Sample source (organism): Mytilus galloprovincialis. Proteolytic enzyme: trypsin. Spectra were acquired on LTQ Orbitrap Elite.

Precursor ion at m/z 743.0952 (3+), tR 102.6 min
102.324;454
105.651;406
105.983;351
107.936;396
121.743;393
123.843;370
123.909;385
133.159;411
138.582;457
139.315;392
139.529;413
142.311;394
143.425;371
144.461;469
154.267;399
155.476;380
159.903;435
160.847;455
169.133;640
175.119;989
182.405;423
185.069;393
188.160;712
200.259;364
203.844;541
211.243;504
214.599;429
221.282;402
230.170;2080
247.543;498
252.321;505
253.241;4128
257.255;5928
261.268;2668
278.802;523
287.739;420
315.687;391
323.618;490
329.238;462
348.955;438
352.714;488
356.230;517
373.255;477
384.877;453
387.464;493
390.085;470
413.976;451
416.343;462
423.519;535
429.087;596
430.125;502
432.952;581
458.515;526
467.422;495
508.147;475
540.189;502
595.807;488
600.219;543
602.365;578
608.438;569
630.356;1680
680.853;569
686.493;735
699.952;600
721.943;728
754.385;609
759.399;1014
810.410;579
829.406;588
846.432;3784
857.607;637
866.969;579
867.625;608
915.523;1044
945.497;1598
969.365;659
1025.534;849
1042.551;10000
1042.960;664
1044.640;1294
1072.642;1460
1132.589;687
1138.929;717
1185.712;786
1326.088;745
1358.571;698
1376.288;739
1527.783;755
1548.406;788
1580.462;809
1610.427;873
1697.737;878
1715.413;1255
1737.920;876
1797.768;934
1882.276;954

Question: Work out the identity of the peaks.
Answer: 175.119 y1 +R; 373.255 y3 +VV; 630.356 y6 +GAE; 759.399 y7 +E; 846.432 y8 +S; 945.497 y9 +V; 1042.551 y10 +P; 329.238 b1 +(tmt)-V; 686.493 b2 +K(tmt); 1072.642 b5 +QEE; 1185.712 b6 +I; 356.230 y3-NH3; 829.406 y8-NH3; 1025.534 y10-NH3; 1044.640 a5; 230.170 cleaved tag

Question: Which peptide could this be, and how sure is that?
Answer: (tmt)-VK(tmt)QEEIPVSEGAEVVR (99%)

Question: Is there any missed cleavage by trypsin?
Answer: The number of missed sites is 1: after K2.

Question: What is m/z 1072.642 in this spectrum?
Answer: m/z 1072.642 is assigned as b5, that is, the first 5 residues (VKQEE), charge 1+.

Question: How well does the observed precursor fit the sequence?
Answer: m/z calculated: 743.0948. Resulting error: +0.6 ppm.